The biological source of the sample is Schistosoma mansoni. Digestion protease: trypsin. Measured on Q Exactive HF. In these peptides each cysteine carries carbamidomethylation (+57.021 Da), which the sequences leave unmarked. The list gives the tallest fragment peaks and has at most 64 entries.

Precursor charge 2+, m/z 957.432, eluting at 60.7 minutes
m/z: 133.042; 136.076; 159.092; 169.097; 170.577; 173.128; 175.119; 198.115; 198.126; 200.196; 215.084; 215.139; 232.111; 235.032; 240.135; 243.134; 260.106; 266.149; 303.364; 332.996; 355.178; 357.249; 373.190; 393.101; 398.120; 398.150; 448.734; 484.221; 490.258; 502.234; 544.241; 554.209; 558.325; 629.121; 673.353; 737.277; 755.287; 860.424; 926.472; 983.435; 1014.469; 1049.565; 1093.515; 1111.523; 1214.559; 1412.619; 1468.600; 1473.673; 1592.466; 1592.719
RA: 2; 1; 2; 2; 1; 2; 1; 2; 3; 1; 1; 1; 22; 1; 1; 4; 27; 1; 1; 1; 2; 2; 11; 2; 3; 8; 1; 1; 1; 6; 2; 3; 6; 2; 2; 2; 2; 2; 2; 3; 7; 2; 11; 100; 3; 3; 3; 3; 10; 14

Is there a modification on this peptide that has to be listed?
No, nothing to report.

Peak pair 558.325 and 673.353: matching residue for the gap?
The gap equals 115.028 and corresponds to aspartate (D), which has a residue mass of 115.027.

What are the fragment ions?
| m/z | ion |
|---|---|
| 357.249 | y3 +PIK |
| 558.325 | y6 +GGS |
| 673.353 | y7 +D |
| 1014.469 | y10 +PED |
| 1111.523 | y11 +P |
| 1412.619 | y13 +WD |
| 260.106 | b2 +CV |
| 373.190 | b3 +L |
| 502.234 | b4 +E |
| 1093.515 | y11-H2O |
| 355.178 | b3-H2O |
| 484.221 | b4-H2O |
| 133.042 | a1 |
| 232.111 | a2 |
| 215.139 | internal LE-CO |
| 243.134 | internal LE |
| 544.241 | internal LEWD |
| 554.209 | internal PPEDD |
| 159.092 | immonium W |

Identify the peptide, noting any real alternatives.
CVLEWDPPEDDGGSPIK
Conf.: very high, 99%

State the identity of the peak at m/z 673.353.
The peak at m/z 673.353 is the ion y7, which here means the last 7 residues (DGGSPIK), charge 1+.

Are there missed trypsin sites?
Zero missed sites.

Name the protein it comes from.
non-specific serine/threonine protein kinase (A0A5K4ELN3), residues 1076 to 1092; it is shared, with other genes numbering 1.